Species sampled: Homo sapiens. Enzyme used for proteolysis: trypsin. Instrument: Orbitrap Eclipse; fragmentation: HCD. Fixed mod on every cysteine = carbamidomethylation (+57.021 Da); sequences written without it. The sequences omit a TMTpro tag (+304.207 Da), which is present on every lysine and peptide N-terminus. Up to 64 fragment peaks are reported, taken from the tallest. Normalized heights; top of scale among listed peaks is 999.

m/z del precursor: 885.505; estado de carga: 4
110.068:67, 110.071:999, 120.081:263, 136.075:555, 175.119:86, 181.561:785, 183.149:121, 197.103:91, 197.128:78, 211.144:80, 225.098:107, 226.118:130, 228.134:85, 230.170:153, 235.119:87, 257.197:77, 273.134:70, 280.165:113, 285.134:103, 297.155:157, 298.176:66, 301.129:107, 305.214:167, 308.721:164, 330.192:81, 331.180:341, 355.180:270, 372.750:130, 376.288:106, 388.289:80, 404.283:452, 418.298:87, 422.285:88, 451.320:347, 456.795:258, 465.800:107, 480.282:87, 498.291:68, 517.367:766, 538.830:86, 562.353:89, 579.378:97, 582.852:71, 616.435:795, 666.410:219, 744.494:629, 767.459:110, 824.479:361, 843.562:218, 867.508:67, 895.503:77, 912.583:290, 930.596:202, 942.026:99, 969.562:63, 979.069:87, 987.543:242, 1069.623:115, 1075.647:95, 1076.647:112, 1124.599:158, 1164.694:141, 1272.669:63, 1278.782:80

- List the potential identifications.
  VLVQVSYAIGVSHPLSISIFHYGTSQK
Confidence in the match: 0.99

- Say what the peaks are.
  110.07 immonium H | 120.08 immonium F | 136.08 immonium Y | 183.15 int PL-CO | 197.10 int SH-CO | 211.14 int PL | 225.10 int SH | 228.13 int VQ | 235.12 int HP | 273.13 int HY-CO | 280.17 int PLS-H2O | 285.13 int FH | 298.18 int PLS | 301.13 int HY | 305.21 intact tag | 376.29 a1 | 404.28 b1 | 451.32 y1 | 498.29 int PLSIS | 517.37 b2 | 562.35 y2-NH3 | 579.38 y2 | 616.44 b3 | 666.41 y3 | 744.49 b4 | 767.46 y4 | 824.48 y5 | 843.56 b5 | 912.58 b6-H2O | 930.60 b6 | 969.56 b16-NH3²⁺ | 987.54 y6 | 1075.65 b7-H2O | 1076.65 b7-H2O isotope | 1124.60 y7 | 1164.69 b8

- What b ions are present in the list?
  b1, b2, b3, b4, b5, b6 and b8.